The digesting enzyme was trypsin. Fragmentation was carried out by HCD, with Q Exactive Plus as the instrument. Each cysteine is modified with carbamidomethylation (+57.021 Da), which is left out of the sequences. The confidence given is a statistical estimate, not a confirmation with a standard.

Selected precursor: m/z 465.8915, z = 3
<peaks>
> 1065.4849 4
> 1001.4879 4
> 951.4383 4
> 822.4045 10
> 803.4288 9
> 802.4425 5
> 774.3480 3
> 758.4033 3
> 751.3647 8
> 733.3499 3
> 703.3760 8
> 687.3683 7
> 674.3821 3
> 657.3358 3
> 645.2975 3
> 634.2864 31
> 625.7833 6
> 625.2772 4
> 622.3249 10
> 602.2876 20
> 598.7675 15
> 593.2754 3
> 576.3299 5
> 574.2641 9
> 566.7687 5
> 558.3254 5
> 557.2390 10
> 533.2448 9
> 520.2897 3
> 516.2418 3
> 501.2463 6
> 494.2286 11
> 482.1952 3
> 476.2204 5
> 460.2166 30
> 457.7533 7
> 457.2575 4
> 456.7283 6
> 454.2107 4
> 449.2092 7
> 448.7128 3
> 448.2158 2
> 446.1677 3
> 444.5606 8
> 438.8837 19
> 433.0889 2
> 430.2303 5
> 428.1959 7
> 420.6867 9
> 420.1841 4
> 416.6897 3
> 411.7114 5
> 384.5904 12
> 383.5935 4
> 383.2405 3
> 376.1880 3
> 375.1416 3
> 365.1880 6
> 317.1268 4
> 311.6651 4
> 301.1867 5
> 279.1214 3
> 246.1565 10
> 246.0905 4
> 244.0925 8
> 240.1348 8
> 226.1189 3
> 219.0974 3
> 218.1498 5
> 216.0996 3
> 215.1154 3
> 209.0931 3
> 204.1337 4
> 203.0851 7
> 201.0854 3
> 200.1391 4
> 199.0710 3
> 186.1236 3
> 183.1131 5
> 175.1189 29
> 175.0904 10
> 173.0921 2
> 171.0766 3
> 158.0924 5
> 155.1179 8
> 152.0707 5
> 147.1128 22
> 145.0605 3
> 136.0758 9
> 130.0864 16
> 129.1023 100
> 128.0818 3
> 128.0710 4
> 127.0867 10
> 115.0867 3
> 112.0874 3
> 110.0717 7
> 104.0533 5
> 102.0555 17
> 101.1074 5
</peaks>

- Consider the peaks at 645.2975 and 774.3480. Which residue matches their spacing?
  With a residue mass of 129.0426, glutamate (E) matches the gap of 129.0505.

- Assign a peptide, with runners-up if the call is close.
  KAMNEAEKEM(+15.99)AK
Conf.: confident, 99%
Other candidates: -

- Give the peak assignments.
  y1 at 147.1128, y2 at 218.1498, y3 at 365.1880, y4 at 494.2286, y5 at 622.3249, y5²⁺ at 311.6651, y6 at 751.3647, y6²⁺ at 376.1880, y7 at 822.4045, y7²⁺ at 411.7114, y8 at 951.4383, y8²⁺ at 476.2204, y9 at 1065.4849, y9²⁺ at 533.2448, y10²⁺ at 598.7675, y11²⁺ at 634.2864, b2 at 200.1391, b5 at 574.2641, b6 at 645.2975, b7 at 774.3480, b9²⁺ at 516.2418, b11²⁺ at 625.2772, y1-H2O at 129.1023, y1-NH3 at 130.0864, y3-CH4SO at 301.1867, y4-CH4SO at 430.2303, y5-CH4SO at 558.3254, y6-CH4SO at 687.3683, y6-H2O at 733.3499, y7-CH4SO at 758.4033, y9-CH4SO at 1001.4879, y9-CH4SO²⁺ at 501.2463, y10-CH4SO²⁺ at 566.7687, y11-CH4SO²⁺ at 602.2876, y11-NH3²⁺ at 625.7833, b2-NH3 at 183.1131, b4-NH3 at 428.1959, b5-NH3 at 557.2390, b5-NH3²⁺ at 279.1214, a1 at 101.1074, p-CH4SO³⁺ at 444.5606, p-NH3³⁺ at 460.2166, int AMN at 317.1268, int AMNE at 446.1677, imm. E at 102.0555, imm. M at 104.0533

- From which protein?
  Uncharacterized protein (AXG93_2269s1110, A0A176VIP7), residues 70 to 81.

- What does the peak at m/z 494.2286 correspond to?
  For m/z 494.2286, the assignment is y4: the last 4 residues (EMAK), charge 1+.